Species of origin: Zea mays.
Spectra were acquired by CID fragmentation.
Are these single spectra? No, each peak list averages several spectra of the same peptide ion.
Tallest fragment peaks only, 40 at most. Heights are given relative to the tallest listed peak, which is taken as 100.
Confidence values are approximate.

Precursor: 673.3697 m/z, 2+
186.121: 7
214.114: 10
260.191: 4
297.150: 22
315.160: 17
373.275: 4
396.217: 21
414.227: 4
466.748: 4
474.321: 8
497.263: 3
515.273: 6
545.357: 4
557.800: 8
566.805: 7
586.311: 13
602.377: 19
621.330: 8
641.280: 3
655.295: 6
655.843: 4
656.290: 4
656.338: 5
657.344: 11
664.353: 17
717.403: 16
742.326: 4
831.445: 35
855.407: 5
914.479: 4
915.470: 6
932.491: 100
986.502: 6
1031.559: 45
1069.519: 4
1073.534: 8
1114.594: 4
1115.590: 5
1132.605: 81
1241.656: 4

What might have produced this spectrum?
* NVTVTNDGATILK	confident

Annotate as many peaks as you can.
186.12 → a2
214.11 → b2
260.19 → y2
297.15 → b3-H2O
315.16 → b3
373.28 → y3
396.22 → b4-H2O
414.23 → b4
466.75 → y9^2
474.32 → y4
497.26 → b5-H2O
515.27 → b5
545.36 → y5
557.80 → y11-H2O^2
566.81 → y11^2
602.38 → y6
664.35 → prec-H2O^2
717.40 → y7
831.45 → y8
914.48 → y9-H2O
915.47 → y9-NH3
932.49 → y9
1031.56 → y10
1114.59 → y11-H2O
1115.59 → y11-H2O iso1
1132.61 → y11

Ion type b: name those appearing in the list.
b2, b3, b4 and b5.

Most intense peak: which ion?
The ion observed at m/z 932.491 is y9. It represents the last 9 residues (TNDGATILK), charge 1+.

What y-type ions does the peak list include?
y2, y3, y4, y5, y6, y7, y8, y9, y10 and y11.

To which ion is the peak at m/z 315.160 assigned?
The annotation at m/z 315.160 is b3, which stands for the first 3 residues (NVT), charge 1+.